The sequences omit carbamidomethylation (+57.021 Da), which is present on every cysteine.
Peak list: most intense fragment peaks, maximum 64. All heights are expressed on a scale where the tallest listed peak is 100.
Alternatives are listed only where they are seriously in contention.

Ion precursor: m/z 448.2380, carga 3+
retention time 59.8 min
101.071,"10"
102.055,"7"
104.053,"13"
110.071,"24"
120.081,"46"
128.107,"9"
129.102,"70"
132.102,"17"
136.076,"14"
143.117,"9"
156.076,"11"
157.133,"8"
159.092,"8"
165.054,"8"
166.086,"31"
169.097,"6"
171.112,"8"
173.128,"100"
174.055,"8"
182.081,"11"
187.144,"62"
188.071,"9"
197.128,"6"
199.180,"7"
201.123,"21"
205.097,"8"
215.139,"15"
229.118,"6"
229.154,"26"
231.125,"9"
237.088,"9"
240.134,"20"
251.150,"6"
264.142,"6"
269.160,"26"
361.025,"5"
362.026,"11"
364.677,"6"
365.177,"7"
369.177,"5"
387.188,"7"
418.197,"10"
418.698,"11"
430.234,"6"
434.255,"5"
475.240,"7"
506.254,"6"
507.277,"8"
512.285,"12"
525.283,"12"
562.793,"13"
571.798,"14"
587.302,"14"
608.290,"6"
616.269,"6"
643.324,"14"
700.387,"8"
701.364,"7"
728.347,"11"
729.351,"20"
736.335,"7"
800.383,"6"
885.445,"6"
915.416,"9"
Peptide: SLEKEIMDKHL
Confidence: 0.99
Modifications: none
Theoretical neutral mass: 1341.6962 Da
Matched intensity: 35%
Source protein: Transcription factor A, mitochondrial (TFAM, Q00059)
Observed mass: 1341.692 Da
Order not shown by the fragments: S1-L2, D8-K9
Fragment matches:
a2: 173.128
y2: 269.160
Imm-H: 110.071
b2: 201.123
y1: 132.102
y9^2: 571.798
y5: 643.324
b5: 587.302
Imm-M: 104.053
y9-H2O^2: 562.793
y4: 512.285
y8^2: 507.277
b6: 700.387
Imm-E: 102.055
internal EKE: 387.188
y7: 885.445
y2-H2O: 251.150
internal EKE-H2O: 369.177

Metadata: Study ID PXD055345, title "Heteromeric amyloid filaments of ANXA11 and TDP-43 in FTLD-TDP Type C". The sample was taken from Homo sapiens. Sample conditions: material: prefrontal cortex, sarkosyl-insoluble filament extract; clinical group: FTLD-TDP type C; extract: sarkosyl-insoluble, chymotrypsin digest; fraction: 2. enzyme=chymotrypsin. Instrument used: Q Exactive Plus. Fragmentation used: HCD.